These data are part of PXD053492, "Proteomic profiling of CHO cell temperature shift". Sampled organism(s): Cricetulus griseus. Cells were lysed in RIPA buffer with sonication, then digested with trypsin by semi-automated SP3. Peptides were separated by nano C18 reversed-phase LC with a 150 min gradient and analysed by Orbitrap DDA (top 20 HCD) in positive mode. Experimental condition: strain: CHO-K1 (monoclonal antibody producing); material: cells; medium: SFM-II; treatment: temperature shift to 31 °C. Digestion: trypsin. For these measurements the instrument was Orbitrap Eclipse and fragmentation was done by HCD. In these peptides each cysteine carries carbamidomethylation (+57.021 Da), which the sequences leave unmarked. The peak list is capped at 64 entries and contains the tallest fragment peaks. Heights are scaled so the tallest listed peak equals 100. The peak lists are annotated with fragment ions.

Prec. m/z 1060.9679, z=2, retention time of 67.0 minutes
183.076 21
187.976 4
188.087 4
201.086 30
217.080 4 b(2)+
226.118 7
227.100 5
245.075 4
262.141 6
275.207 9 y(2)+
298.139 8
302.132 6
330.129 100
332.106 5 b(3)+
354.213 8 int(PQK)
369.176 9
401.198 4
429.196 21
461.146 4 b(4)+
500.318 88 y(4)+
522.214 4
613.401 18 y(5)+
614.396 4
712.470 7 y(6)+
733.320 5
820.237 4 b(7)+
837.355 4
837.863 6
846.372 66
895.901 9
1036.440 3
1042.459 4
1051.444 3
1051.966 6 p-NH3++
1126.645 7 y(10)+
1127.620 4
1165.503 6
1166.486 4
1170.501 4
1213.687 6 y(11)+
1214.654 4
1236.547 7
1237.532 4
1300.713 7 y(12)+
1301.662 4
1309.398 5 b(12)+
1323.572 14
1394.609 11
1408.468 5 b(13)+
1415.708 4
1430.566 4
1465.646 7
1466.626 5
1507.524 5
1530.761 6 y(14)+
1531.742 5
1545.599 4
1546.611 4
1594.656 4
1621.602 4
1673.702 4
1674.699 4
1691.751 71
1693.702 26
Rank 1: SEDEEDDSSGEEVVIPQKK with an M+1 precursor 90%
Elemental formula: C86H138N22O40 | Monoisotopic mass: 2118.9441 Da | Intensity explained: 26% | Neutral mass: 2119.921 Da (M+1 peak) | Order not shown by the fragments: S1-E2, G10-E12, P16-Q17